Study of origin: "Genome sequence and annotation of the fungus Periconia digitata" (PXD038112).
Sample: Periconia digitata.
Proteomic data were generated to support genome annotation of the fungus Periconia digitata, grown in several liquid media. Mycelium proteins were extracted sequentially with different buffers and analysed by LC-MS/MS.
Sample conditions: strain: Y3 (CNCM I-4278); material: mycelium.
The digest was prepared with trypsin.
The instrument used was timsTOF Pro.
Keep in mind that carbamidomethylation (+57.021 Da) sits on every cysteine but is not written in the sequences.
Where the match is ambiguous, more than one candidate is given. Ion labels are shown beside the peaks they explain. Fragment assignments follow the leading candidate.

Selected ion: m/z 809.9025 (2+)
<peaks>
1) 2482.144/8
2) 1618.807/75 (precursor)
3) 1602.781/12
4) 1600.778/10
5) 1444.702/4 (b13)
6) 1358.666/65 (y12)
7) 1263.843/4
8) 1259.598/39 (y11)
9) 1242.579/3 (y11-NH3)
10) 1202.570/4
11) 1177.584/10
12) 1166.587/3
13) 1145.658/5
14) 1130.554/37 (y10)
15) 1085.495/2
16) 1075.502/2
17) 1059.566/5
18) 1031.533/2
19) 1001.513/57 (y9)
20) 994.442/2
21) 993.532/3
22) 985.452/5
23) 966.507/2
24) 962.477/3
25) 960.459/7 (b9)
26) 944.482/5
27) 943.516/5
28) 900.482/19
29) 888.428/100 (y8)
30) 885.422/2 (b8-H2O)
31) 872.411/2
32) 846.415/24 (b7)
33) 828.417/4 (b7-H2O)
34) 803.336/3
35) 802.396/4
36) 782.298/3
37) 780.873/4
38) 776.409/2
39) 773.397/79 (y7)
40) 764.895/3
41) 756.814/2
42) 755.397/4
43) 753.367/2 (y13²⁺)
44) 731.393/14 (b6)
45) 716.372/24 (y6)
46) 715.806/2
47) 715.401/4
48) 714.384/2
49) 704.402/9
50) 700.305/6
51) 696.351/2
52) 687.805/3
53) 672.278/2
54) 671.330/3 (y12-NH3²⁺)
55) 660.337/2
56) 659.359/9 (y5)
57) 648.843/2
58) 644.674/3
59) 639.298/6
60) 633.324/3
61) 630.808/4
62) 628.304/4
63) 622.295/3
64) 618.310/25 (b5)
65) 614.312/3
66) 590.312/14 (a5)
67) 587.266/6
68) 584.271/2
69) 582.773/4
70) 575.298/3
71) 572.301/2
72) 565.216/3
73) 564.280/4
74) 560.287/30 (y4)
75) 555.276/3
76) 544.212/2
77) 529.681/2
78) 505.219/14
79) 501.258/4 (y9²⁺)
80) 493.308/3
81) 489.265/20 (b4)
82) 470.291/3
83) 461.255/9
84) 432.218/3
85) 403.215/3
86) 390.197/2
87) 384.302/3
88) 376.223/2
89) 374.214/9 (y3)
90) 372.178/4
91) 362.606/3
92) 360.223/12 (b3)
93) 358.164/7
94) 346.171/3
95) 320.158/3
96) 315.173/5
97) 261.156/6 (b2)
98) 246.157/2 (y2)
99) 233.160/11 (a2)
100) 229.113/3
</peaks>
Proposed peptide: LFVEELDGGVWQAR [0.99]
Calculated mass: 1617.8151 Da
Explained intensity: 70%
Bond coverage: 13 of 13
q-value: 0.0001
Protein match: nitric oxide dioxygenase (PDIGIT_LOCUS3741, A0A9W4U6J2)
Observed mass: 1617.790 Da
Specificity: one end was not made by the enzyme
Stretches of unproven order: none